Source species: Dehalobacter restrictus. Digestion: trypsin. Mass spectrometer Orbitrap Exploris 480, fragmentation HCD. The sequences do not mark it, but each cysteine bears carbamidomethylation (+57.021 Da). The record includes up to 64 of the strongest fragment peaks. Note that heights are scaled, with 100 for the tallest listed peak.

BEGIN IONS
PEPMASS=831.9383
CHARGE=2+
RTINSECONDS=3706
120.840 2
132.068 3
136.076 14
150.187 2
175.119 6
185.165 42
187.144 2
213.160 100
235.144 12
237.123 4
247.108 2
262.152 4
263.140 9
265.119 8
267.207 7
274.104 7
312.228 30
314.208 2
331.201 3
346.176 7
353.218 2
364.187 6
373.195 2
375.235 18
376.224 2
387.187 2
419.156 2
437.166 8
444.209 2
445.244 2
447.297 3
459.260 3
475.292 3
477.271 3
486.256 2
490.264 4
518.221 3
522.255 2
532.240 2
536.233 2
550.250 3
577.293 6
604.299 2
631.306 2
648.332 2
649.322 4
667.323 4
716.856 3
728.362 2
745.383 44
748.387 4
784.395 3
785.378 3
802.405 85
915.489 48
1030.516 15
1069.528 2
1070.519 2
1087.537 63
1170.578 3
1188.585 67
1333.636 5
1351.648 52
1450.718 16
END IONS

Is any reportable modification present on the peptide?
No reportable modification.

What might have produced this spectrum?
* VLVYTGDLGPASDLSR - 99%

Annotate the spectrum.
213.160,b2
802.405,y8
1188.585,y12
1087.537,y11
1351.648,y13
915.489,y9
745.383,y7
185.165,a2
312.228,b3
375.235,y3
1450.718,y14
1030.516,y10
136.076,Y immonium
235.144,internal-VY-CO
263.140,internal-VY
437.166,internal-YTGD
265.119,internal-YT
346.176,internal-VYT-H2O
274.104,internal-TGD
577.293,y5
364.187,internal-VYT
175.119,y1
1333.636,y13-H2O
237.123,internal-YT-CO
490.264,y4
262.152,y2
748.387,b7
667.323,y13-H2O²⁺
477.271,internal-LVYT
447.297,a4
784.395,y8-H2O
785.378,y8-NH3
716.856,y14-H2O²⁺
475.292,b4
1170.578,y12-H2O
376.224,internal-LVY
247.108,internal-YT-H2O
728.362,y7-NH3
648.332,y6
1070.519,y11-NH3
631.306,y6-NH3
387.187,internal-TGDL
1069.528,y11-H2O